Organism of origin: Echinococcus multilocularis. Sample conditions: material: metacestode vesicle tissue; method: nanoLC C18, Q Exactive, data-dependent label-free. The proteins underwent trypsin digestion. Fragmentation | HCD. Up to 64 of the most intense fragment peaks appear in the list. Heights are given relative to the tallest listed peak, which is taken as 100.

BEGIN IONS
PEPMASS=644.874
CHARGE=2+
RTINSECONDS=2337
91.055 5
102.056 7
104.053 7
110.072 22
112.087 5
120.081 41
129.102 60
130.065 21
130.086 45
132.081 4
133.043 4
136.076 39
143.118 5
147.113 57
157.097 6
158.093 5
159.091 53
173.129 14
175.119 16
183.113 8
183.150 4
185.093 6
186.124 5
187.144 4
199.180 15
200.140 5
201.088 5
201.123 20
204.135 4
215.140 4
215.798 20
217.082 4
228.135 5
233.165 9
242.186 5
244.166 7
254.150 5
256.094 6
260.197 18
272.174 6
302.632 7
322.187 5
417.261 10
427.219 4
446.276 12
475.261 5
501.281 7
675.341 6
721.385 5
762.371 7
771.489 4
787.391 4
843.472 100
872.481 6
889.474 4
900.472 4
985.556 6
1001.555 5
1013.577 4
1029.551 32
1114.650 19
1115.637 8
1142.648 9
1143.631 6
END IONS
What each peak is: y1 = 147.113, y2 = 260.197, y3 = 446.276, y7 = 872.481, b3 = 417.261, b7 = 843.472, b8 = 1029.551, y1-18 = 129.102, y1-17 = 130.086, y2-18 = 242.186, a2 = 233.165, a8 = 1001.555, internal LT-28 = 187.144, internal LT = 215.140, internal TD = 217.082, internal PLTD = 427.219, immonium R-17 = 112.087, immonium F = 120.081, immonium W = 159.091
First choice: LFRPLTDWLK 0.90
Calculated mass: 1287.7339 Da | Explained intensity: 55% | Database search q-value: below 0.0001 | Protein: Endoplasmin (EmuJ_001043900, A0A068YD70) | Residues: 584-593 | Protein's organism: Echinococcus multilocularis | Order not shown by the fragments: L1-R3, P4-D7